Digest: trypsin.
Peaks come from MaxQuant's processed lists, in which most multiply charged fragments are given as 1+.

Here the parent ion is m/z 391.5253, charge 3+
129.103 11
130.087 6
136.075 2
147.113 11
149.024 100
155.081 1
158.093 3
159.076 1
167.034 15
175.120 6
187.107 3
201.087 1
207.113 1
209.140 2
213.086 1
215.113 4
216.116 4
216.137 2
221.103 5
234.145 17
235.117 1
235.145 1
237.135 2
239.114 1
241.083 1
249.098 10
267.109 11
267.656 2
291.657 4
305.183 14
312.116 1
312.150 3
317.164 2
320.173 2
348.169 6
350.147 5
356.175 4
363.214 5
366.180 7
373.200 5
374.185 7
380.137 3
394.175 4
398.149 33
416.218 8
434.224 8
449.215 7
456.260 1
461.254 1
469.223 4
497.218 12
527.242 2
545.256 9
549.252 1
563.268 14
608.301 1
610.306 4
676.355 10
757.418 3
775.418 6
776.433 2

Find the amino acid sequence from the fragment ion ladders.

With a charge of 3+, the precursor at m/z 391.5253 amounts to 1171.554 Da as a neutral molecule.

For the y series, read from the C-terminus and start from water plus a proton (19.018):
y1 147.113: +128.095 = K
y2 234.145: +87.032 = S
y3 305.183: +71.038 = A
y4 434.224: +129.041 = E
y5 563.268: +129.044 = E
y6 676.355: +113.087 = L/I
y7 775.418: +99.063 = V
Subtracting the last y ion from MH+: 397.14 = a stretch that the mass alone does not identify

The b-ion series, read from the N-terminus, with a start of 1.007 (one proton):
b? 398.149: +397.142 = a stretch that the mass alone does not identify
b? 497.218: +99.069 = V
b? 610.306: +113.088 = L/I

The steps fix {397.142}VLEEASK, where a mass stands for residues that they leave open. Any L could be I.

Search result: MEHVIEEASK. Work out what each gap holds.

Gap 397.142 -> MEH (397.142)
Calculated mass 1171.554 Da; observed 1171.554 Da.

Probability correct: 99%
Assignments: 147.11 y1; 234.15 y2; 305.18 y3; 434.22 y4; 563.27 y5; 676.36 y6; 775.42 y7; 398.15 b3; 497.22 b4; 610.31 b5; 129.10 y1-H2O; 130.09 y1-NH3; 216.14 y2-H2O; 416.22 y4-H2O; 545.26 y5-H2O; 757.42 y7-H2O; 380.14 b3-H2O; 469.22 a4; 348.17 internal EHV-H2O; 366.18 internal EHV